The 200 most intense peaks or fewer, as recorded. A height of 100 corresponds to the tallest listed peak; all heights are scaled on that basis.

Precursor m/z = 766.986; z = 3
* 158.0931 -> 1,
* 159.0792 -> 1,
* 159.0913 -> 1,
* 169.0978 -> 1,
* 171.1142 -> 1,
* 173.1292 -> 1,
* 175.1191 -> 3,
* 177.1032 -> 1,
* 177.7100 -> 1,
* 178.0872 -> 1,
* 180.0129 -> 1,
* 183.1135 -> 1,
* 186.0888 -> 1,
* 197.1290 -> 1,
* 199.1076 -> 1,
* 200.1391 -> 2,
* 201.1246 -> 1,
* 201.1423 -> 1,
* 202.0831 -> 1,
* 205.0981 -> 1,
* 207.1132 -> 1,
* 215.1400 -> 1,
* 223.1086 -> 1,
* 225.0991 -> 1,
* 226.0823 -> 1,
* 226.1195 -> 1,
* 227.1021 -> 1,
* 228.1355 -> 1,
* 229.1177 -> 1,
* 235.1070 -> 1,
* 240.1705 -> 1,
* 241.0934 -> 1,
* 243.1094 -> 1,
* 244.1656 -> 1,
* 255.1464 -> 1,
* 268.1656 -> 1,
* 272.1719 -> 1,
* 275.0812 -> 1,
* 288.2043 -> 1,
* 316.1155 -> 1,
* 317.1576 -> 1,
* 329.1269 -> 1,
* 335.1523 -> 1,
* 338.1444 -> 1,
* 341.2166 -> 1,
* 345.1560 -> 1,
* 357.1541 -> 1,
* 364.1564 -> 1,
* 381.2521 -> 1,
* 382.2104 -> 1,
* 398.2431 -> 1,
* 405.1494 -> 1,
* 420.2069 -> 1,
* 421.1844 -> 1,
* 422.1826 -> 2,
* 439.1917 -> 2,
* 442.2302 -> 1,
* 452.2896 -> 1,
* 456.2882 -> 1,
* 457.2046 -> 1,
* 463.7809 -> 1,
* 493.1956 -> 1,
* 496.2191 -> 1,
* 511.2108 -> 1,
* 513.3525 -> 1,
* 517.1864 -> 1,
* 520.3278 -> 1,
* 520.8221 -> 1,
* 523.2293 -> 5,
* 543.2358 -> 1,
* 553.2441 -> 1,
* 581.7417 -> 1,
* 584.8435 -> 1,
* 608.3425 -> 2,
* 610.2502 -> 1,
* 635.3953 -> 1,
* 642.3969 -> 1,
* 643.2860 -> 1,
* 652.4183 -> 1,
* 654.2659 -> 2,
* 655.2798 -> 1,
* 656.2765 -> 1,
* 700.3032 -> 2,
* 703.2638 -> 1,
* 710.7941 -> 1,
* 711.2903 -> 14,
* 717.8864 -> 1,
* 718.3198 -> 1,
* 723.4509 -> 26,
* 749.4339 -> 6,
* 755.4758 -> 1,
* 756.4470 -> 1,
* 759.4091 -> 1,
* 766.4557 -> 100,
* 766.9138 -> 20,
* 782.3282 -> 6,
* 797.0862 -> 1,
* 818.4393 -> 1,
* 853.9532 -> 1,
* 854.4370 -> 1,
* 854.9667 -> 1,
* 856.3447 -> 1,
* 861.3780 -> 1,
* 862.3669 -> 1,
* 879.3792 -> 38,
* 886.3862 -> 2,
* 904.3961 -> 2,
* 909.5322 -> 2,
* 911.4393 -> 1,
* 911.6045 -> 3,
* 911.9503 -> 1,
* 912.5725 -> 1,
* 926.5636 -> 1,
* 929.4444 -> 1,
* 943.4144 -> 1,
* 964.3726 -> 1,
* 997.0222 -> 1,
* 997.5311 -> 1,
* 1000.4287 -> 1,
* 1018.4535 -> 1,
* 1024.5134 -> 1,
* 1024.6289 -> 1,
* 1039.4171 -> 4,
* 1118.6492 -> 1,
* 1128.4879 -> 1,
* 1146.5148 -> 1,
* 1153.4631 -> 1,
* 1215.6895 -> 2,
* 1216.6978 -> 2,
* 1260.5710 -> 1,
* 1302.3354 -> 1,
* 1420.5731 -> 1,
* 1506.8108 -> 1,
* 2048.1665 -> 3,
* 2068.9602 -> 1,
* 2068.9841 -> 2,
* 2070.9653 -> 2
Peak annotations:
175.12  y1
335.15  y2
422.18  y3
523.23  y4
654.27  y5
711.29  y6
782.33  y7
879.38  y8
1039.42  y9
1153.46  y10
202.08  b3
457.20  b6
718.32  b9
904.40  b10
1018.45  b12
1146.51  b13
1420.57  b15
158.09  y1-17
405.15  y3-17
861.38  y8-18
862.37  y8-17
511.21  y9-18(2+)
856.34  y15-17(2+)
241.09  b4-18
338.14  b5-18
439.19  b6-18
496.22  b7-18
553.24  b8-18
700.30  b9-18
886.39  b10-18
943.41  b11-18
1000.43  b12-18
1128.49  b13-18
169.10  int(PA)
171.11  int(PT-28)
177.10  int(GF-28)
186.09  int(GQ)
199.11  int(PT)
205.10  int(GF)
226.12  int(PAG)
243.11  int(QN)
275.08  int(NC[+57.0215])
329.13  int(C[+57.0215]PA)
357.15  int(GGQN)
159.09  immonium W
Best match: GGSGPTGGFWGGQNC[+57.0215]PAGMTSC[+57.0215]R (confidence 99%)
Theoretical neutral mass: 2297.9365 Da | Backbone bonds with an ion: 15 of 22 | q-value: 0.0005

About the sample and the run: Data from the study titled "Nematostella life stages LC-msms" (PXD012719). Sample species: Nematostella vectensis. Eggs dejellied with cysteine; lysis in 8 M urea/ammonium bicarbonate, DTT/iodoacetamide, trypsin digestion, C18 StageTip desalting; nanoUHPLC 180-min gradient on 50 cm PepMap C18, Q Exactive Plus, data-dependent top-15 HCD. Proteins were cut into peptides with trypsin. Fragment peaks have been charge-reduced to 1+ wherever their charge could be determined.